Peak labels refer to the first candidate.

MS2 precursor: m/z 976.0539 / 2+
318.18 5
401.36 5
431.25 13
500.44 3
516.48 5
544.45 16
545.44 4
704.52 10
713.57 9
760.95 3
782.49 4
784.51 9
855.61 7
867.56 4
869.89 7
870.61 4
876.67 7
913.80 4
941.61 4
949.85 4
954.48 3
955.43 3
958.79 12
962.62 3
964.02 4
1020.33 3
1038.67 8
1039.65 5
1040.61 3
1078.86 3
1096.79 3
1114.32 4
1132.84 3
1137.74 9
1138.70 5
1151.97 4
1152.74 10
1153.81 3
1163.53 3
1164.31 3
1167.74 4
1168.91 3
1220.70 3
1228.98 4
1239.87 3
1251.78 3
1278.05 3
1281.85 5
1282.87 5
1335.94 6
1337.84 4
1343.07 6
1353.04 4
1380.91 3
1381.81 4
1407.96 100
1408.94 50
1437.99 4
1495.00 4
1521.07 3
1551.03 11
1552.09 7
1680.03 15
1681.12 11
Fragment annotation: 401.36 is y3 +EPR, 500.44 is y4 +V, 713.57 is y6 +NV, 784.51 is y7 +A, 855.61 is y8 +A, 1407.96 is y13, 704.52 is y13++, 1521.07 is y14 +I, 318.18 is b3 +AFV, 431.25 is b4 +L, 544.45 is b5 +I, 1096.79 is b10, 1167.74 is b11 +A, 1551.03 is b15, 1680.03 is b16 +E, 1078.86 is b10-H2O, 1335.94 is b13-NH3, 516.48 is a5, 545.44 is b5 iso1, 1168.91 is b11 iso1, 1408.94 is y13 iso1, 1552.09 is b15 iso1, 1681.12 is b16 iso1
Candidate: AFVLIPLNDIAANVVEPR
Confidence: 0.99
Other contenders: n/a
Precursor mass error: -0.3 ppm | Bonds covered: 9 of 17 | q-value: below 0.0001 | Protein: 2-amino-4-hydroxy-6-hydroxymethyldihydropteridine diphosphokinase (folK, A0A0H3K760) | Protein positions: 122-139 | Neutral mass: 1950.093 Da | Residues the ladder does not order: A1-V3, P6-I10, N13-V14, P17-R18

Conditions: Organism of origin: Staphylococcus aureus subsp. aureus str. Newman. Sample conditions: strain: Newman; material: cells; medium: chemically defined medium without methionine; treatment: methionine addition after methionine deprivation; dose: 10 mM methionine; time: 60 min after methionine addition; method: Orbitrap Elite, label-free. enzyme=trypsin. Precursors were fragmented using CID. MS2 resolution: low (0.5 m/z tolerance).